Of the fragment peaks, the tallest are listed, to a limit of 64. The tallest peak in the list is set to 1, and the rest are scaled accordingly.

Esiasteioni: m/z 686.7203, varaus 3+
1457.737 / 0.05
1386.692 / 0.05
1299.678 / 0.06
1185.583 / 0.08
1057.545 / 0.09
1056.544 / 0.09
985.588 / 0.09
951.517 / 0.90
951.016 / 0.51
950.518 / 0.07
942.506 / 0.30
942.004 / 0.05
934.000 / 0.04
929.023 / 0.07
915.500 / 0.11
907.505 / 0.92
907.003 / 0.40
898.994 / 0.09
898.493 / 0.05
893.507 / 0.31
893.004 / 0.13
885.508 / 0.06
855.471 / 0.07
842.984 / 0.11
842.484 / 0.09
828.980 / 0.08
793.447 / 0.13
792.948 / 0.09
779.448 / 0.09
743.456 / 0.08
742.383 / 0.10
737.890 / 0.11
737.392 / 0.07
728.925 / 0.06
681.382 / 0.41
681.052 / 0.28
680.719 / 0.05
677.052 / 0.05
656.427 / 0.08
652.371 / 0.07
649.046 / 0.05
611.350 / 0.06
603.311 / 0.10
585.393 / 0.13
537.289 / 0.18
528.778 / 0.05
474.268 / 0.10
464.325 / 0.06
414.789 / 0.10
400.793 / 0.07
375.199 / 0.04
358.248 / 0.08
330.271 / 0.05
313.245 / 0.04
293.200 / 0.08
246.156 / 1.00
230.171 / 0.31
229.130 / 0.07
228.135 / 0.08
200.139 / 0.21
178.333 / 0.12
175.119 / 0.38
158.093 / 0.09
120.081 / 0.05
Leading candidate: NLK[TMT6plex]ASLENSLREVEAR (prob. 0.99)
Modifications: a TMT 6/10/11-plex tag on K3
Calculated mass: 2057.1432 Da
Matched intensity: 63%
Cleavages seen: 10 of 15
Organism: Homo sapiens
Marked peaks:
- y2, 246.156
- y14-NH3^2+, 907.505
- precursor-NH3^3+ 13C, 681.382
- b14^2+, 907.003
- y1, 175.119
- intact tag, 230.171
- precursor-NH3^3+, 681.052
- a2, 200.139
- y9^2+, 537.289
- b12^2+ 13C, 793.447
- b3, 585.393
- b13^2+ 13C, 842.984
- y13^2+ 13C, 737.890
- y5, 603.311
- y4, 474.268
- y6-NH3, 742.383
- y9-NH3 13C, 1057.545
- b13^2+, 842.484
- b12^2+, 792.948
- b14-NH3^2+ 13C, 898.994
- b7, 985.588
- y9-NH3, 1056.544
- y1-NH3, 158.093
- b3^2+, 293.200
- y10-NH3, 1185.583
- b5, 743.456
- b2, 228.135
- b4, 656.427
- y2-NH3, 229.130
- y13^2+, 737.392
- y7-NH3, 855.471
- b14-NH3^2+, 898.493
- y9-NH3^2+, 528.778
- precursor-H2O^3+, 680.719
- y3, 375.199

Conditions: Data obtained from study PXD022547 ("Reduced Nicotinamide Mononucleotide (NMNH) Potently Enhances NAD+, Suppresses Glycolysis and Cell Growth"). Organism(s): Homo sapiens. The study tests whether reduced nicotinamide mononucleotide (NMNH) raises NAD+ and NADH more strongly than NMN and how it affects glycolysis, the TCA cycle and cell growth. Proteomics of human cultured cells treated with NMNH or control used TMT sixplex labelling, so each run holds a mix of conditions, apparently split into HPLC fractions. Proteolysis was carried out with trypsin. How were the spectra acquired? On Orbitrap Fusion Lumos, using HCD.